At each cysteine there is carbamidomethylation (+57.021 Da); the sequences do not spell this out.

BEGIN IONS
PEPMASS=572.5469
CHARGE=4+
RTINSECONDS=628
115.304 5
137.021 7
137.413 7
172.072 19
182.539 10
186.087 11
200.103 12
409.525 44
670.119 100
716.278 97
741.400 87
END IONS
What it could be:
  GGGAAGGAAEPRPSGGKPAAAAGGAAPR [about even]
Fragment matches: b3 (172.072), int. GGA (186.087), int. GAA (200.103), y9 (741.400)

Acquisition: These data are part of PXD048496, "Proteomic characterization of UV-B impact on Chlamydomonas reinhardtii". The sample analysed here came from Chlamydomonas reinhardtii. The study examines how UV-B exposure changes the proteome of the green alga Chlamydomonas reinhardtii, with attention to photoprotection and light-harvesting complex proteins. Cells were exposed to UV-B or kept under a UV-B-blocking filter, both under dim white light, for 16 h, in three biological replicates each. Recorded for this sample: material: cells, membrane-enriched pellet; treatment: UV-B; time: 16 h; medium: High Salt Medium. Enzyme used for proteolysis: trypsin. The spectra were recorded on Q Exactive HF.